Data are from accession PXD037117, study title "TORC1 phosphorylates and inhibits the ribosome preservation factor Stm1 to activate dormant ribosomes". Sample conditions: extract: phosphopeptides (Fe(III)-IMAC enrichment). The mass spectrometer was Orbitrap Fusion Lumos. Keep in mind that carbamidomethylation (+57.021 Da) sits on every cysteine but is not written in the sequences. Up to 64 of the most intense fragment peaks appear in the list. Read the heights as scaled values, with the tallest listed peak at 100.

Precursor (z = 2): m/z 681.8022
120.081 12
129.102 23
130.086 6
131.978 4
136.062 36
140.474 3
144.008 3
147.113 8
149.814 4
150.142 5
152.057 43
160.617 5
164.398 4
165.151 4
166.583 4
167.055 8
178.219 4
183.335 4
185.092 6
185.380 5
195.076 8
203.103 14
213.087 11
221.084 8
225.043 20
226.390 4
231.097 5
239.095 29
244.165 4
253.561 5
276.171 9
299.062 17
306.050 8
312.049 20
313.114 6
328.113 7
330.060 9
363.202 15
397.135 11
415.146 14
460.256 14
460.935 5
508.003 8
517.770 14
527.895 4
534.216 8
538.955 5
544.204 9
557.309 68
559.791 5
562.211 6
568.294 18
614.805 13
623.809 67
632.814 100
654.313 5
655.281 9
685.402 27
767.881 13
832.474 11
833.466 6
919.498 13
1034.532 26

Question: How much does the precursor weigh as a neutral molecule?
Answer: Subtract 1.00728 from the m/z and multiply the result by 2: 1361.590 Da.

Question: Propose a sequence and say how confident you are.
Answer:
- ETDSFKPPS[+79.9663]FK (prob. 99%)

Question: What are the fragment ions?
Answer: 120.081 [F immonium] | 129.102 [y1-H2O] | 130.086 [y1-NH3] | 147.113 [y1] | 203.103 [a2] | 213.087 [b2-H2O] | 231.097 [b2] | 276.171 [y2-H2O] | 328.113 [b3-H2O] | 363.202 [y3-H3PO4] | 415.146 [b4-H2O] | 460.256 [y4-H3PO4] | 517.770 [y9-H3PO4(2+)] | 557.309 [y5-H3PO4] | 562.211 [b5-H2O] | 568.294 [y10-H3PO4(2+)] | 632.814 [precursor-H3PO4(2+)] | 655.281 [y5] | 685.402 [y6-H3PO4] | 832.474 [y7-H3PO4] | 833.466 [y7-H3PO4 isotope] | 919.498 [y8-H3PO4] | 1034.532 [y9-H3PO4]

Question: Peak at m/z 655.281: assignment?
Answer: The peak at m/z 655.281 is y5: the last 5 residues (PPSFK), charge 1+.

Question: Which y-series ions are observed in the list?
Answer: y1 and y5.

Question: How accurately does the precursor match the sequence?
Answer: We calculate m/z 681.8025, so the error is -0.4 ppm.

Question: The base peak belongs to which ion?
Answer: The peak at m/z 632.814 is assigned to precursor-H3PO4(2+), which represents the whole peptide after loss of phosphoric acid.